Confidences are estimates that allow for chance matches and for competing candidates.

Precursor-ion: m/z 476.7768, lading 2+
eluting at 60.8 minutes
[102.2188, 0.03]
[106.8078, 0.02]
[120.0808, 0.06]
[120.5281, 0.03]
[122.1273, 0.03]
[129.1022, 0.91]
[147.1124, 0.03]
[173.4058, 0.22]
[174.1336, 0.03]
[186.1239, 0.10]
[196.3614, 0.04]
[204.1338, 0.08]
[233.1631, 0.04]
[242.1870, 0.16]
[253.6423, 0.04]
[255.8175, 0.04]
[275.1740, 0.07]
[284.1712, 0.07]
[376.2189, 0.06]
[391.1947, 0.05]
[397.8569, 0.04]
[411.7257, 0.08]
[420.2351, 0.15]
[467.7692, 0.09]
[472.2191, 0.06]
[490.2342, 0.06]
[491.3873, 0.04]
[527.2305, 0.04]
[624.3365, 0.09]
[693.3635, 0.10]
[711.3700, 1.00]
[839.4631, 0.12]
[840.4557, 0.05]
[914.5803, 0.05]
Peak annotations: 120.0808 (imm. F) | 129.1022 (y1-H2O) | 147.1124 (y1) | 186.1239 (y2-H2O) | 204.1338 (y2) | 242.1870 (b2) | 275.1740 (y3) | 376.2189 (y4) | 411.7257 (y8-NH3(2+)) | 420.2351 (y8(2+)) | 467.7692 (parent-H2O(2+)) | 624.3365 (y6) | 693.3635 (y7-H2O) | 711.3700 (y7) | 839.4631 (y8)
Assignment: LKSFTTAGK
Confidence in the match: almost certain
Modified residues: none | Elemental formula: C43H73N11O13 | Calculated mass: 951.5389 Da | Matched intensity: 76% | Cleavages seen: 7 of 8 | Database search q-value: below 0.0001 | Taxon: Ferrimicrobium acidiphilum | Measured neutral mass: 951.539 Da | Order not shown by the fragments: F4-T5

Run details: Sample origin: Ferrimicrobium acidiphilum DSM 19497. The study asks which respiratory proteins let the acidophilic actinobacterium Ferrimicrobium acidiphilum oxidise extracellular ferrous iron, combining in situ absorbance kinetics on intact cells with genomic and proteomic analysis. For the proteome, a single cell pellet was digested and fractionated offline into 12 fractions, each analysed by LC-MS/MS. The digest was prepared with trypsin. Spectra were acquired by HCD fragmentation; the instrument was Orbitrap Fusion.